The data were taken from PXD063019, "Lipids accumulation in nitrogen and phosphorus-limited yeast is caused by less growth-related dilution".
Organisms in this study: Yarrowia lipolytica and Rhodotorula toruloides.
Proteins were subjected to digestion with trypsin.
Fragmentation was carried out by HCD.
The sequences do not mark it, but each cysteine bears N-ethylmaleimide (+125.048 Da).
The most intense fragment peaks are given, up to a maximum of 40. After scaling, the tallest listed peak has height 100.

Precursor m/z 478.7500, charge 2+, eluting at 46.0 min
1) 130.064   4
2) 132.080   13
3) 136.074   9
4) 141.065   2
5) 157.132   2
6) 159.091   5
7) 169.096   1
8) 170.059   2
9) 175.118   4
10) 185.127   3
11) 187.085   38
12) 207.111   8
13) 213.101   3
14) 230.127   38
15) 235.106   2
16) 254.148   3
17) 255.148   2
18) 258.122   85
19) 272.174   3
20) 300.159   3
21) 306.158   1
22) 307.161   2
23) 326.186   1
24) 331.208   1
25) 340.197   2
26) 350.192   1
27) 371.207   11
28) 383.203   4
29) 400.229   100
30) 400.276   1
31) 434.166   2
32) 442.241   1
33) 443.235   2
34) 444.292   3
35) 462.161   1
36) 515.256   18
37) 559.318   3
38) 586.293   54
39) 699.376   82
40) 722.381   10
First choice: AWLADPAGR
How sure: 99%
Other candidates: -
PTMs: none; Chemical formula: C43H65N13O12; Precursor mass error: -2.2 ppm; Bond coverage: 6 of 8; Neutral mass: 955.485 Da; Order taken from the database: P6-G8
Matched peaks:
1) 130.064   4 (unknown)
2) 132.080   13 (unknown)
3) 136.074   9 (unknown)
4) 141.065   2 (unknown)
5) 157.132   2 (internal-LA-CO)
6) 159.091   5 (imm W)
7) 169.096   1 (internal-PA)
8) 170.059   2 (unknown)
9) 175.118   4 (y_1)
10) 185.127   3 (internal-LA)
11) 187.085   38 (unknown)
12) 207.111   8 (unknown)
13) 213.101   3 (unknown)
14) 230.127   38 (a_2)
15) 235.106   2 (unknown)
16) 254.148   3 (unknown)
17) 255.148   2 (unknown)
18) 258.122   85 (b_2)
19) 272.174   3 (unknown)
20) 300.159   3 (unknown)
21) 306.158   1 (unknown)
22) 307.161   2 (unknown)
23) 326.186   1 (unknown)
24) 331.208   1 (unknown)
25) 340.197   2 (unknown)
26) 350.192   1 (y_7^2)
27) 371.207   11 (b_3)
28) 383.203   4 (y_4-NH3)
29) 400.229   100 (y_4)
30) 400.276   1 (unknown)
31) 434.166   2 (unknown)
32) 442.241   1 (b_4)
33) 443.235   2 (y_8^2)
34) 444.292   3 (unknown)
35) 462.161   1 (unknown)
36) 515.256   18 (y_5)
37) 559.318   3 (unknown)
38) 586.293   54 (y_6)
39) 699.376   82 (y_7)
40) 722.381   10 (unknown)
Looks chimeric with: AYYDLGVR (2+, m/z 478.74): 235.106 [b_2], 331.208 [y_3], 444.292 [y_4], 559.318 [y_5], 722.381 [y_6]